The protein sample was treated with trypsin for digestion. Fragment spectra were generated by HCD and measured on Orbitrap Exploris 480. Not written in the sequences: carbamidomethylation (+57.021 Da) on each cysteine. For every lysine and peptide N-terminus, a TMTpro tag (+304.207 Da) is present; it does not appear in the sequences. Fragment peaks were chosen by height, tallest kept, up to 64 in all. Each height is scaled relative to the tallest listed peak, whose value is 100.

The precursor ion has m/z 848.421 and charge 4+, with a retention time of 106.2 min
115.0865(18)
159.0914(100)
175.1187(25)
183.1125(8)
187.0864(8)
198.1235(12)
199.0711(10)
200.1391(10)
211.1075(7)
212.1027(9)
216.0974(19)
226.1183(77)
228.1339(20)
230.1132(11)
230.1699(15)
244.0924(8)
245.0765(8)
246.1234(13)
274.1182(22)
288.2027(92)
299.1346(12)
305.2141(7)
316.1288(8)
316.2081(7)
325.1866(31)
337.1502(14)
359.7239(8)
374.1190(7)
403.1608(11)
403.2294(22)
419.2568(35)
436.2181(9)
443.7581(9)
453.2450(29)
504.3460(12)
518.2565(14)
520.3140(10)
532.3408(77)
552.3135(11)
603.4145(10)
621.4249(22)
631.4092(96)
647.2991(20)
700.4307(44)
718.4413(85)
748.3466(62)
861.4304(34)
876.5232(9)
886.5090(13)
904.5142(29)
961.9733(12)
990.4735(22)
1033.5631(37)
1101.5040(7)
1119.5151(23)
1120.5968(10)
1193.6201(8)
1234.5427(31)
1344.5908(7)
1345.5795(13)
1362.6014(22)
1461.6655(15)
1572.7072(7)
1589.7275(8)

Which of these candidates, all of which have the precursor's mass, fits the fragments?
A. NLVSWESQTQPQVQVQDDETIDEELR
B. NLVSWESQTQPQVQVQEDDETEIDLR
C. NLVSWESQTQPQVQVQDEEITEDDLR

Answer: C
Series b and y, matched ions: 14 for A, 15 for B and 20 for C.

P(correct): 0.99
Fragment annotation: 159.0914 immonium W; 631.4092 b3; 288.2027 y2; 718.4413 b4; 226.1183 internal QP; 532.3408 b2; 748.3466 y6; 700.4307 b4-H2O; 1033.5631 b6; 419.2568 b1; 861.4304 y7; 325.1866 internal PQV; 1234.5427 y10; 904.5142 b5; 453.2450 internal QPQV; 175.1187 y1; 1119.5151 y9; 990.4735 y8; 274.1182 internal SW; 1362.6014 y11; 403.2294 y3; 228.1339 internal QV; 647.2991 y5; 216.0974 internal SQ; 1461.6655 y12; 518.2565 y4; 1345.5795 y11-NH3; 246.1234 internal SW-CO; 886.5090 b5-H2O; 504.3460 a2; 198.1235 internal QP-CO; 403.1608 internal SWE; 230.1132 internal QT; 552.3135 internal PQVQV; 603.4145 a3; 1120.5968 b7; 200.1391 internal QV-CO; 876.5232 a5; 212.1027 internal QT-H2O; 1589.7275 y13; 316.1288 internal WE; 244.0924 internal QD; 245.0765 internal DE; 1101.5040 y9-H2O; 1344.5908 y11-H2O; 1572.7072 y13-NH3; 305.2141 whole tag; 374.1190 internal DEE